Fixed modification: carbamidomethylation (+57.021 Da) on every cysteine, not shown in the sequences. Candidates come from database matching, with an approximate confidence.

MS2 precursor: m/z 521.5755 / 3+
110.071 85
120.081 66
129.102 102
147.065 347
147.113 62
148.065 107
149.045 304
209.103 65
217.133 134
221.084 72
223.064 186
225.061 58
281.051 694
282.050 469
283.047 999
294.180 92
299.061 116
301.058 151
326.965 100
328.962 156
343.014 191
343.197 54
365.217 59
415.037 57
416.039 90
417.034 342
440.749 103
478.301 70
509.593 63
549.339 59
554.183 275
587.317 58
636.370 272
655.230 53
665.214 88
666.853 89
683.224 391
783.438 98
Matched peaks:
y1 +K 147.113
y2 +F 294.180
y3 +A 365.217
y4 +L 478.301
y5 +A 549.339
y6 +S 636.370
y7 +F 783.438
y8++ +P 440.749
b2 +HA 209.103
b5 +DDD 554.183
b6 +E 683.224
y1-H2O 129.102
b6-H2O 665.214
a6 655.230
int SALA 343.197
int PFSALA 587.317
imm. H 110.071
imm. F 120.081
Peptide call: HADDDEPFSALAFK
Confidence in the match: 99%
Mods: none | Calculated monoisotopic mass: 1561.7049 Da | Order taken from the database: H1-A2

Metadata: Recorded for this sample: material: biological traces on historical clothing; extract: SDS-PAGE single band, trypsin digest. Enzyme: trypsin. Instrument used: Orbitrap Astral.